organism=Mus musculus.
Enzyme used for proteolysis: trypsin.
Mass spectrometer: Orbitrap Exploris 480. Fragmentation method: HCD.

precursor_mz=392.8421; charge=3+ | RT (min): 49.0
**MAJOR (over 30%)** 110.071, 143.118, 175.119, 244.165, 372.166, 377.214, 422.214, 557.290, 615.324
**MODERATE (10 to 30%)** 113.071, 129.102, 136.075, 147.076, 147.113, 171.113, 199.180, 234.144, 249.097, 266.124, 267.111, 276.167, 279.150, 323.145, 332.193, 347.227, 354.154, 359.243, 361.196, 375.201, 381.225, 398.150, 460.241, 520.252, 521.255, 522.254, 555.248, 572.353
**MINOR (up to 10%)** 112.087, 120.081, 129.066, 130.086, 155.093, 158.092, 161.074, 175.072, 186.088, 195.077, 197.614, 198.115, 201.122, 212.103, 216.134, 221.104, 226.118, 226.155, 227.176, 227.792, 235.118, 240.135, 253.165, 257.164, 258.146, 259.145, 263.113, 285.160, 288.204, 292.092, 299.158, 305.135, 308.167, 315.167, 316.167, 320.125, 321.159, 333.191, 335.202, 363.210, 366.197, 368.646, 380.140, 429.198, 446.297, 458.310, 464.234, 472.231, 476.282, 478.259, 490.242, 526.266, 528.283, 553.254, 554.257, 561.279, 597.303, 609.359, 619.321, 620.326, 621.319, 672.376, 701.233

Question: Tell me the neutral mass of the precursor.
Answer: Evaluating 3 × (m/z − 1.00728) gives 1175.504 Da.

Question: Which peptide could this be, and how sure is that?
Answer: EHMMDGVTTR [firm, 99%]

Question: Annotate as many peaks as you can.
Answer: {"110.071": "imm. H", "112.087": "imm. R-NH3", "158.092": "y1-NH3+", "175.119": "y1+", "249.097": "b2-H2O+", "258.146": "y5-H2O++", "267.111": "b2+", "276.167": "y2+", "377.214": "y3+", "380.140": "b3-H2O+", "398.150": "b3+", "476.282": "y4+", "701.233": "b6+"}